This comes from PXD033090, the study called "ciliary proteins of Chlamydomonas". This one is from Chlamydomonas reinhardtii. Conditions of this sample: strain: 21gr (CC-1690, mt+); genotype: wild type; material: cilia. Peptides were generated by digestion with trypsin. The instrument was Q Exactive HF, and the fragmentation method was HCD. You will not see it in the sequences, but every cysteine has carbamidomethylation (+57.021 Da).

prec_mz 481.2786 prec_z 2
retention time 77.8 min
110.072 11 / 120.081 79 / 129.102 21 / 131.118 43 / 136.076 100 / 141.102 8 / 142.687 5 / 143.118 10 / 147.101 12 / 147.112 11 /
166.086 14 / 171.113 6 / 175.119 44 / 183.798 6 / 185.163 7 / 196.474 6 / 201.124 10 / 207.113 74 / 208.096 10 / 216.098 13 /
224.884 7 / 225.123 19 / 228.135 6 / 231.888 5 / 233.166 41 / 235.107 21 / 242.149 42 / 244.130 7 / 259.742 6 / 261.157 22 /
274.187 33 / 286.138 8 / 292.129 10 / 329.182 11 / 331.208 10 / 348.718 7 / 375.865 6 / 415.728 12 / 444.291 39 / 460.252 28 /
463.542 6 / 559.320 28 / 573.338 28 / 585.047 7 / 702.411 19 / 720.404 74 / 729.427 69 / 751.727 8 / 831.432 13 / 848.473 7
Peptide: LQFLGEVR, 99%
Molecular formula: C44H72N12O12
Monoisotopic mass: 960.5393 Da
Error: +3.5 ppm
Explained intensity: 38%
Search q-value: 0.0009
Protein match: AAA+ ATPase domain-containing protein (CHLRE_14g627576v5, A0A2K3CYE9)
Observed mass: 960.543 Da
Order not fixed by the main ion series: none
Matched peaks: immonium F 120.081, y1 175.119, b2-NH3 225.123, b2 242.149, y2 274.187, internal GEV 286.138, y7-H2O++ 415.728, y4 460.252, b5 559.320, y5 573.338, y6 720.404, y7-NH3 831.432, y7 848.473